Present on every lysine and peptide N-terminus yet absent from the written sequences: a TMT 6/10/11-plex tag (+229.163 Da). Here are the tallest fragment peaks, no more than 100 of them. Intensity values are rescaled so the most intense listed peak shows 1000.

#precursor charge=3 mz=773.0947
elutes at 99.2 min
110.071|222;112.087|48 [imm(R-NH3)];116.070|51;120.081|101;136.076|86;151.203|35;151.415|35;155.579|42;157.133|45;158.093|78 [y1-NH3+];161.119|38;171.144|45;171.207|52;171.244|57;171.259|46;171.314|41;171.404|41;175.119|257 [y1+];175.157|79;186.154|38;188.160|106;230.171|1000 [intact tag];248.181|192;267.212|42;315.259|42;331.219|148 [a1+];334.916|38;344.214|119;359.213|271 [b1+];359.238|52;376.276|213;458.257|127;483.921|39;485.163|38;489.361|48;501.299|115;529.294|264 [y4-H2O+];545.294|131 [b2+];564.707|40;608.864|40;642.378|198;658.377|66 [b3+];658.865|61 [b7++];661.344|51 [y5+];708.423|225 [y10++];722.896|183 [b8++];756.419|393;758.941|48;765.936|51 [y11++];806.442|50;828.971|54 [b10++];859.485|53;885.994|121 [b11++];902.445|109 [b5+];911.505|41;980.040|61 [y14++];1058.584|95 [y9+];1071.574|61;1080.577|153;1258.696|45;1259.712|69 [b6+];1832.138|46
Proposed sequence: EWLEDKGQVLNIQMR
ID confidence: 0.99
Next best: none
Modifications: only the fixed ones; Elemental formula: C97[13C]8H171N25[15N]2O29S; Calculated mass: 2316.2666 Da; Mass error: -1.9 ppm; Matched intensity: 50%; Bond coverage: 11 of 14; From protein: Lupus La protein (SSB, P05455); Observed mass: 2316.262 Da; Order not shown by the fragments: V9-L10, I12-M14

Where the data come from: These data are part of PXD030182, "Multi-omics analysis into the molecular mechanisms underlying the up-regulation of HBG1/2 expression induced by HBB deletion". Taxonomy: Homo sapiens. Conditions of this sample: strain: HUDEP2; material: cells; mixed conditions: wild type and HBB knockout. Digestion of the proteins employed trypsin. Mass spectrometer: LTQ Orbitrap. Fragmentation method: HCD.